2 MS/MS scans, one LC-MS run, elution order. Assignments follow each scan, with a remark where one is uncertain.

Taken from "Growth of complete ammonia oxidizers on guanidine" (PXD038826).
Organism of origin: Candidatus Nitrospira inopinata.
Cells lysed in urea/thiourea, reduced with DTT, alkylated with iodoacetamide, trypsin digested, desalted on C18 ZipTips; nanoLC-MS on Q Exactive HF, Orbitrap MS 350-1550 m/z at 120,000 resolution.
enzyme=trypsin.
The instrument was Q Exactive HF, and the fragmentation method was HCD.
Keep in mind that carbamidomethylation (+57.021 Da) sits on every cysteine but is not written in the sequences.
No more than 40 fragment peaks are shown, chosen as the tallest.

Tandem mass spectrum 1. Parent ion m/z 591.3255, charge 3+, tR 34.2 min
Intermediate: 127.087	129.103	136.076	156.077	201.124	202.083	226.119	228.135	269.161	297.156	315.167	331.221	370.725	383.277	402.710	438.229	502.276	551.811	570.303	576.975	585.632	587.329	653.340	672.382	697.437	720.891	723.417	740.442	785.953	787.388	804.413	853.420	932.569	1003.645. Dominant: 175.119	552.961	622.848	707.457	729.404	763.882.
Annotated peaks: y1 +R (175.119); y2 +R (331.221); y7 (804.413); y7^2 (402.710); y8^2 +A (438.229); y9^2 +K (502.276); y10^2 +V (551.811); y11^2 +A (587.329); y12^2 +A (622.848); y13^2 +V (672.382); y14^2 +N (729.404); y15^2 +L (785.953); b2 +[+43.0058]-GT (202.083); b3 +L (315.167); y7-NH3 (787.388); y14-NH3^2 (720.891); b3-H2O (297.156); internal-APG (226.119); internal-LN (228.135)
Sequence: [+43.0058]-GTLNVAAVKAPGFGDRR, medium, 80%
Precursor neutral mass: 1770.955 Da

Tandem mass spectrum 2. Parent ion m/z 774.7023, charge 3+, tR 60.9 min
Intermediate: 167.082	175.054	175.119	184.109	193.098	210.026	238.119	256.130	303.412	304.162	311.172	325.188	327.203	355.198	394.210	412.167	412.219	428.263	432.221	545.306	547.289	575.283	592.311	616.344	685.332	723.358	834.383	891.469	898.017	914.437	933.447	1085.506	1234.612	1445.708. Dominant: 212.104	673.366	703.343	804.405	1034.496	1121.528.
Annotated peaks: y1 +R (175.119); y2 +E (304.162); y3 +Q (432.221); y4 +L (545.306); y5 +A (616.344); y6 +G (673.366); y7 +M (804.405); y8 +E (933.447); y9 +T (1034.496); y10 +S (1121.528); y11 +L (1234.612); y13 +PN (1445.708); y13^2 (723.358); b1 +[+43.0058]-M (175.054); b4-H2O (412.167); internal-PN-CO (184.109); internal-PN (212.104); internal-PSA-H2O (238.119); internal-PSA (256.130); internal-PNL (325.188); internal-PSAV (355.198); internal-PNLS (412.219); internal-PSAVGY (575.283)
Sequence: [+43.0058]-MPSAVGYQPNLSTEMGALQER, medium, 80%
Precursor neutral mass: 2321.085 Da